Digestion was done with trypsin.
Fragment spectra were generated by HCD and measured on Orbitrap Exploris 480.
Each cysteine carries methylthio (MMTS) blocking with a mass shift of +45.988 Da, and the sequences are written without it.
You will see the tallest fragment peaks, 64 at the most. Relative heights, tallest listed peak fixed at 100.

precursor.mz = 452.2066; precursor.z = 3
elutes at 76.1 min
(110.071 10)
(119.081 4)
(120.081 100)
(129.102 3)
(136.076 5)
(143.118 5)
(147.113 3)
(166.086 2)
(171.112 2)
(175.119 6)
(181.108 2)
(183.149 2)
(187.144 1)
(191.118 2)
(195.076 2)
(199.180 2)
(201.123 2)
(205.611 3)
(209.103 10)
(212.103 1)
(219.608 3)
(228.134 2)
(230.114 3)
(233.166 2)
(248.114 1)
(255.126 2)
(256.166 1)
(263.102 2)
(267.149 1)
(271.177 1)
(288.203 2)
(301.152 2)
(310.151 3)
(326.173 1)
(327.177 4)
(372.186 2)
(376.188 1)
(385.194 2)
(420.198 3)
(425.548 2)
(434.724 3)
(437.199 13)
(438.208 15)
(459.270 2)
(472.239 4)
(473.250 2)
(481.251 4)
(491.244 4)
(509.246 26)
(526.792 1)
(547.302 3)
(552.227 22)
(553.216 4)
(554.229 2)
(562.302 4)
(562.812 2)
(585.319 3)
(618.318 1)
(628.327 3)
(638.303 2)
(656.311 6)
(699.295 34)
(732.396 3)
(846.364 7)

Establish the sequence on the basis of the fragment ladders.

Since the precursor at m/z 452.2066 has charge 3+, its neutral mass is 1353.598 Da.

Start at 19.018 (water plus a proton) and follow the y series from the C-terminus:
y1 175.119: +156.101 = R
y2 288.203: +113.084 = L/I
y3 437.199: +148.996 = C(+45.99)
y4 552.227: +115.028 = D
y5 699.295: +147.068 = F
y6 846.364: +147.069 = F
The last y ion falls 508.24 short of MH+, which corresponds to residues left unassigned

Here is the b series, read from the N-terminus and starting from a proton (1.007):
b2 209.103: +208.096 = a gap, perhaps A + H
b3 310.151: +101.048 = T
b4 438.208: +128.057 = Q
b5 509.246: +71.038 = A
b6 656.311: +147.065 = F

Result: [gap 208.096]TQAFFDCLR, incomplete where a mass is shown. L stands for leucine or isoleucine, which have the same mass.

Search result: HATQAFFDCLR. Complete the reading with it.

208.096: HA, 208.096 by calculation
The peptide's calculated mass is 1353.596 Da.

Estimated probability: 0.99
Interpreted peaks:
175.119 → y1
288.203 → y2
437.199 → y3
552.227 → y4
699.295 → y5
846.364 → y6
209.103 → b2
310.151 → b3
438.208 → b4
219.608 → b4++
509.246 → b5
255.126 → b5++
656.311 → b6
271.177 → y2-NH3
420.198 → b4-H2O
638.303 → b6-H2O
181.108 → a2
481.251 → a5
212.103 → internal TQ-H2O
230.114 → internal TQ
263.102 → internal FD
301.152 → internal ATQ
372.186 → internal ATQA
110.071 → imm(H)
120.081 → imm(F)